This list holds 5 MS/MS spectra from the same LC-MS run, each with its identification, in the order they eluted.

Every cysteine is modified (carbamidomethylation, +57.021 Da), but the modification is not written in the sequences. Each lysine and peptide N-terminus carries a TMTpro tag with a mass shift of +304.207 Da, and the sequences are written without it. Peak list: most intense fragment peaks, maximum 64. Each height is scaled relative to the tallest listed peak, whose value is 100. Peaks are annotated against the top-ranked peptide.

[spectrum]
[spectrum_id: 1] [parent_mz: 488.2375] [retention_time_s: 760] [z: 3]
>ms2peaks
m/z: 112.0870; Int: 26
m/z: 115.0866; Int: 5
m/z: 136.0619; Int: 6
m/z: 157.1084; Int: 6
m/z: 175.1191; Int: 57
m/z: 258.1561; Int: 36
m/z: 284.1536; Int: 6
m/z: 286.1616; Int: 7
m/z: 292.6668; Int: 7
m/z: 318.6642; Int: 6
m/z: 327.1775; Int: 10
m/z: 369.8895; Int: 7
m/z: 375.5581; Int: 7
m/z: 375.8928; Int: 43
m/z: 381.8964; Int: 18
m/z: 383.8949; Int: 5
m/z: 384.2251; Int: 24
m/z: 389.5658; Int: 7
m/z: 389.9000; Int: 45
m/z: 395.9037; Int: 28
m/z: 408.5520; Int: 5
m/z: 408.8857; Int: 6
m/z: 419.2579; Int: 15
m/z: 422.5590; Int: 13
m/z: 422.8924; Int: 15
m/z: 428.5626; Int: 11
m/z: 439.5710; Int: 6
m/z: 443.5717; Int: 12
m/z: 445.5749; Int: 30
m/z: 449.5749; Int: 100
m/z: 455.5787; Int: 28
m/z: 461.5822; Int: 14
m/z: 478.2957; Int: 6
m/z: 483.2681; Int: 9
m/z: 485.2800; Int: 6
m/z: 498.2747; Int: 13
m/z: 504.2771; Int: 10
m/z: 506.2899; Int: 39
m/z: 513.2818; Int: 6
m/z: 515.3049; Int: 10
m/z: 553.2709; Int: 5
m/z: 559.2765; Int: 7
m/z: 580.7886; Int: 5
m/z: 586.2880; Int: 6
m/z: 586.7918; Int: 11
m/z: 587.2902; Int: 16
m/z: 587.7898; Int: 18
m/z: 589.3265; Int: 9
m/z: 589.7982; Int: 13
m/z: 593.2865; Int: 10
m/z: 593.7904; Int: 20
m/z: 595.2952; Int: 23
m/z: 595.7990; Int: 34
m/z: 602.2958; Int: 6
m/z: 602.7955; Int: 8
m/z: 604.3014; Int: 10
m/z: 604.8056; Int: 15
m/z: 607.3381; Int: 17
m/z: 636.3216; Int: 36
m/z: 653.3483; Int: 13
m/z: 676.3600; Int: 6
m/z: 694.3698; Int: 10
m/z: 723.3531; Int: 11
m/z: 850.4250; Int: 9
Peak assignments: 175.1191: y1; 515.3049: y4; 258.1561: y4²⁺; 419.2579: b2; 506.2899: b3; 607.3381: b4; 694.3698: b5; 157.1084: y1-H2O; 498.2747: y4-NH3; 292.6668: y5-H3PO4²⁺; 589.3265: b4-H2O; 676.3600: b5-H2O; 850.4250: b7-H3PO4; 478.2957: a3; 455.5787: prec-H3PO4³⁺; 112.0870: immonium R-NH3
Hits: {"GGSTSSS(+79.97)PSRR": "95%"}
Elemental formula: C48[13C]7H97N18[15N]2O24P
Error: +0.6 ppm
Order taken from the database: G1-G2, S6-S7, P8-R10

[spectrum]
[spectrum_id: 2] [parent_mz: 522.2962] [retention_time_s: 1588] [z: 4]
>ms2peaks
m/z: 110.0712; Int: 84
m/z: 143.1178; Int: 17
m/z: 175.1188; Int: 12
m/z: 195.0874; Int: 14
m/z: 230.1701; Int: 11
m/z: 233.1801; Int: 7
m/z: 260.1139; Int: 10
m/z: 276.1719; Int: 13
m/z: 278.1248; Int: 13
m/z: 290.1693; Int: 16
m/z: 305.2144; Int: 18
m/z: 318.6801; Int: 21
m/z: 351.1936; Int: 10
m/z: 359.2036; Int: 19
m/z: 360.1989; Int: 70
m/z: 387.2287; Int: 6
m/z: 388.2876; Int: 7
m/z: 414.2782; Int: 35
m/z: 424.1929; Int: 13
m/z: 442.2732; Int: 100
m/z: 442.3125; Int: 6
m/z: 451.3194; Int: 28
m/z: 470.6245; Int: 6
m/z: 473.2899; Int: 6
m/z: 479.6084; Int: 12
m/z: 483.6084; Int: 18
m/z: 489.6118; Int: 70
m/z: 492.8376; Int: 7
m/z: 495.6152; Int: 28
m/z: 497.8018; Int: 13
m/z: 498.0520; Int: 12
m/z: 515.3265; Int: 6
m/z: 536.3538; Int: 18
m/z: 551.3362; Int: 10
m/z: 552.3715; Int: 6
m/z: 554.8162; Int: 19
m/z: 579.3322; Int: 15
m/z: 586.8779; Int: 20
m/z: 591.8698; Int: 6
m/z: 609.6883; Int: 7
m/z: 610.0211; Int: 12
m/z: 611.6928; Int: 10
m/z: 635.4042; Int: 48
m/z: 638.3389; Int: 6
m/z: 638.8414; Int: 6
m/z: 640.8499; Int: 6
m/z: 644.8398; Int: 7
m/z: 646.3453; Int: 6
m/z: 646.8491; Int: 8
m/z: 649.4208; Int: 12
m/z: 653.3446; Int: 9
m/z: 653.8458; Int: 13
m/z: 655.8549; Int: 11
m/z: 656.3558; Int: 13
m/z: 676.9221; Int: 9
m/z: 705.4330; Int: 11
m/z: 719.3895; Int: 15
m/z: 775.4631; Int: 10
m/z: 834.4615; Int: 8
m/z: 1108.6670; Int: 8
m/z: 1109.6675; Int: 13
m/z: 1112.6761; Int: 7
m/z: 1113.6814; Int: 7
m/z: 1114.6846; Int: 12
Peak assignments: 451.3194: y1; 442.3125: y2²⁺; 492.8376: y3²⁺; 536.3538: y4²⁺; 586.8779: y5²⁺; 635.4042: y6²⁺; 442.2732: b1; 579.3322: b2; 290.1693: b2²⁺; 318.6801: b3²⁺; 676.9221: y7-H3PO4²⁺; 705.4330: y8-H3PO4²⁺; 719.3895: b4-H3PO4; 360.1989: b4-H3PO4²⁺; 414.2782: a1; 551.3362: a2; 497.8018: prec-H3PO4⁴⁺; 195.0874: int. HG; 110.0712: immonium H; 305.2144: tag ion; 498.0520: prec-H3PO4⁴⁺ isotope
Hits: {"HHGT(+79.97)PTSTKK": "99%"}
Elemental formula: C70[13C]21H152N19[15N]6O27P
Error: +0.2 ppm
Order taken from the database: none

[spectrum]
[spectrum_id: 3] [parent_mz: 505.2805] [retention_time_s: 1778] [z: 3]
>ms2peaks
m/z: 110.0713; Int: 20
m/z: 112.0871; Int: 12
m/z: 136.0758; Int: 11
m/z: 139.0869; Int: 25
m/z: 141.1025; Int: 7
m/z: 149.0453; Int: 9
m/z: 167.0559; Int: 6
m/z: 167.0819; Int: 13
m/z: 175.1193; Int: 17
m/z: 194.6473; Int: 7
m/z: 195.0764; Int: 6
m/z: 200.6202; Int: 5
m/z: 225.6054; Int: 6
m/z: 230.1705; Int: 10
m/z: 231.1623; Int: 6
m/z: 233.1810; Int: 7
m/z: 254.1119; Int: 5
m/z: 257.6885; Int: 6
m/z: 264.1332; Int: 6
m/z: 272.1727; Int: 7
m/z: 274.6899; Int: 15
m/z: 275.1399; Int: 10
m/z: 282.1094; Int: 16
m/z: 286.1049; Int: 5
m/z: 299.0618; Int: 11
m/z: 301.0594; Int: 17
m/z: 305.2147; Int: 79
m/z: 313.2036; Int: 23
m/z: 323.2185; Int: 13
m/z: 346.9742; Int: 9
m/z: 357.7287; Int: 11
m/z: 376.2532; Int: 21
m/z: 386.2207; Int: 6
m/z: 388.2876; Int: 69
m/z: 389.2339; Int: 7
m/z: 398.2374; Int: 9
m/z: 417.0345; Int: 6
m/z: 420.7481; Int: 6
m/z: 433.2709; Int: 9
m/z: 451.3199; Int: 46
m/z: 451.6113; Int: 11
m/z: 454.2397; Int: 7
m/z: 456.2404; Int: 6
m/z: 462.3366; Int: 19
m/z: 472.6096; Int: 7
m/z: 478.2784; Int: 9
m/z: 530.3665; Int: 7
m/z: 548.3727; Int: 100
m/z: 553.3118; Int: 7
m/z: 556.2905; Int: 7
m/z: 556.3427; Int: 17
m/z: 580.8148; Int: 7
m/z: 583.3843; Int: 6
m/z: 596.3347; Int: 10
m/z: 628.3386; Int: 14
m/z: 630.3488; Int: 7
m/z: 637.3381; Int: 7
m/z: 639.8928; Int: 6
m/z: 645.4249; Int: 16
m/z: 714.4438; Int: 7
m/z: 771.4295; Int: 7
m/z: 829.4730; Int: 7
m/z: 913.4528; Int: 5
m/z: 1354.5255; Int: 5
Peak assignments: 451.3199: y1; 548.3727: y2; 274.6899: y2²⁺; 645.4249: y3; 323.2185: y3²⁺; 376.2532: b1; 433.2709: b2; 714.4438: y4-H3PO4; 357.7287: y4-H3PO4²⁺; 771.4295: b6-H3PO4; 305.2147: tag ion
Hits: {"AGPATS(+79.97)PPK": "95%"}
Elemental formula: C52[13C]14H111N12[15N]4O21P
Error: -0.1 ppm
Order taken from the database: P3-S6

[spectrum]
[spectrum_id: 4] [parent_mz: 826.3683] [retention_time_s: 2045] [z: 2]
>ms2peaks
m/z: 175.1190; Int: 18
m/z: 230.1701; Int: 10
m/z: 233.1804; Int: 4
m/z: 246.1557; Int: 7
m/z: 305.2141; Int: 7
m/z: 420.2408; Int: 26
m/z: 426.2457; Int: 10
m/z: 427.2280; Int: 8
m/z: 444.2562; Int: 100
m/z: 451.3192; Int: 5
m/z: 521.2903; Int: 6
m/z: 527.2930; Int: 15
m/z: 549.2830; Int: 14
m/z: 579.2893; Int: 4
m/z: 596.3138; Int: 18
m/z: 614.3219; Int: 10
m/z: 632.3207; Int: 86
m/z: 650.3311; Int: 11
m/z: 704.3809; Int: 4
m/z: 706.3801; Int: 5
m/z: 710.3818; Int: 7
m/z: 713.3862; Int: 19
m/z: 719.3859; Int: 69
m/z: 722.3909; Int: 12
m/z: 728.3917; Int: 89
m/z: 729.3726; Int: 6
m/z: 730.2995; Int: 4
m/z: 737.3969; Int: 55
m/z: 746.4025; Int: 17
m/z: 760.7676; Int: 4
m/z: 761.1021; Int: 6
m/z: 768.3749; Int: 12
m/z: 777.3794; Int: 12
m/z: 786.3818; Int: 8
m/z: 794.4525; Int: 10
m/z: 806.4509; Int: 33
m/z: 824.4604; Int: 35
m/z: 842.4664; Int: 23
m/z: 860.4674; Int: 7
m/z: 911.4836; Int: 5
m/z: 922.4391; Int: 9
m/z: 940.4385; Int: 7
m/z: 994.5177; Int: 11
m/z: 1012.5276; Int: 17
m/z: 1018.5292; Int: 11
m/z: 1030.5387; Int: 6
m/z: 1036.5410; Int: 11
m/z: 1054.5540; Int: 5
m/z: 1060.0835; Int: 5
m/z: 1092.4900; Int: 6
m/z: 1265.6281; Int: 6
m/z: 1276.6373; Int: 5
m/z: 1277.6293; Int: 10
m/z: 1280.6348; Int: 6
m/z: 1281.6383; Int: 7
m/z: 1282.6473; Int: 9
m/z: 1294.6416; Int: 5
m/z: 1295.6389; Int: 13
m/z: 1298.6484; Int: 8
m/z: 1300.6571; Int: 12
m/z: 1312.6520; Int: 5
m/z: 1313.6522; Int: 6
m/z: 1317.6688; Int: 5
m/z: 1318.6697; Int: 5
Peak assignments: 175.1190: y1; 246.1557: y2; 444.2562: y4; 922.4391: y8; 420.2408: b1; 549.2830: b2; 730.2995: b3; 940.4385: b5; 426.2457: y4-H2O; 427.2280: y4-NH3; 527.2930: y5-H3PO4; 614.3219: y6-H3PO4; 824.4604: y8-H3PO4; 632.3207: b3-H3PO4; 729.3726: b4-H3PO4; 521.2903: a2; 777.3794: prec-H3PO4²⁺; 305.2141: tag ion
Hits: {"DET(+79.97)PLST(+79.97)PTAR": "95%"}
Elemental formula: C57[13C]7H109N15[15N]2O29P2
Error: -0.4 ppm
Order taken from the database: P4-L5, S6-T7, P8-T9

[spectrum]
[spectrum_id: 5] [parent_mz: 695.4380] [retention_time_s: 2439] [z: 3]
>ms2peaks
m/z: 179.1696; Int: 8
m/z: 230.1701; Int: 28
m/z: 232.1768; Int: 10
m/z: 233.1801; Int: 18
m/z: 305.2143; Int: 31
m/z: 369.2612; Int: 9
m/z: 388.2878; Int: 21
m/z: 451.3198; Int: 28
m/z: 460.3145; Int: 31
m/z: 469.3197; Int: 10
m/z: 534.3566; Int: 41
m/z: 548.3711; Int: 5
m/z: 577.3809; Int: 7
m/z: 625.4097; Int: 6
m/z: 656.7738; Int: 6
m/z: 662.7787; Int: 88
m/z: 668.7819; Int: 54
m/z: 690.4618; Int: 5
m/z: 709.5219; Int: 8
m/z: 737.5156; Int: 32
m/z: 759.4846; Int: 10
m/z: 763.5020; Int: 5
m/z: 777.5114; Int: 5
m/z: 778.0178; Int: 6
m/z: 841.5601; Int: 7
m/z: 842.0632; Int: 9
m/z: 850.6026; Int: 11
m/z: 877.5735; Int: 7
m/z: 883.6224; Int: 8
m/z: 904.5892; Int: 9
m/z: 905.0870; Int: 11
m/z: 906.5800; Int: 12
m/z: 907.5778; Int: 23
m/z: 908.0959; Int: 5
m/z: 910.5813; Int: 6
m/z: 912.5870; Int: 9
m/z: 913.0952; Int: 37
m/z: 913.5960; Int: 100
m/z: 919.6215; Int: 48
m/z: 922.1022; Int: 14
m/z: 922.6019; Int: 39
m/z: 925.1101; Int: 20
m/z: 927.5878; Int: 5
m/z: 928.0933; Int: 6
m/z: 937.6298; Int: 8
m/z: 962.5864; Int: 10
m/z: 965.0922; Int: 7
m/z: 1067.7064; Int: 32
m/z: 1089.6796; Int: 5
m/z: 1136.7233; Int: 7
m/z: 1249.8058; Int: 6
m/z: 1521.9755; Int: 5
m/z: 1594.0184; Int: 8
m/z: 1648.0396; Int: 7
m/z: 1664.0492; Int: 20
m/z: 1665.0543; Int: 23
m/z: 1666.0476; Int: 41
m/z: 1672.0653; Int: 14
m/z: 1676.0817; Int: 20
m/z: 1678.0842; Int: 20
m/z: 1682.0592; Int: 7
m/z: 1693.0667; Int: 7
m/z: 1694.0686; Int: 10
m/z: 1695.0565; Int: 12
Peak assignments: 451.3198: y1; 883.6224: y2; 1067.7064: y4; 534.3566: y4²⁺; 737.5156: b1; 369.2612: b1²⁺; 850.6026: b2; 1136.7233: y5-H3PO4; 1249.8058: y6-H3PO4; 625.4097: y6-H3PO4²⁺; 919.6215: b3-H3PO4; 460.3145: b3-H3PO4²⁺; 709.5219: a1; 662.7787: prec-H3PO4³⁺; 305.2143: tag ion
Hits: {"KIS(+79.97)PSKK": "98%"}
Elemental formula: C67[13C]28H167N14[15N]8O25P
Error: +0.4 ppm
Order taken from the database: P4-S5

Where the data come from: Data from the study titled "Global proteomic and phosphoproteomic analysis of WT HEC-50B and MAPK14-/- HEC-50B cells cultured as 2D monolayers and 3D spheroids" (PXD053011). This one is from Homo sapiens. Recorded for this sample: strain: HEC-50B; material: cells; time: 12 days culture; extract: phosphopeptides (Fe-NTA enrichment); mixed conditions: wild type and MAPK14 knockout, 2D monolayer and 3D spheroid; fraction: 1. Digested with trypsin. Recorded with HCD fragmentation (instrument: Orbitrap Exploris 480).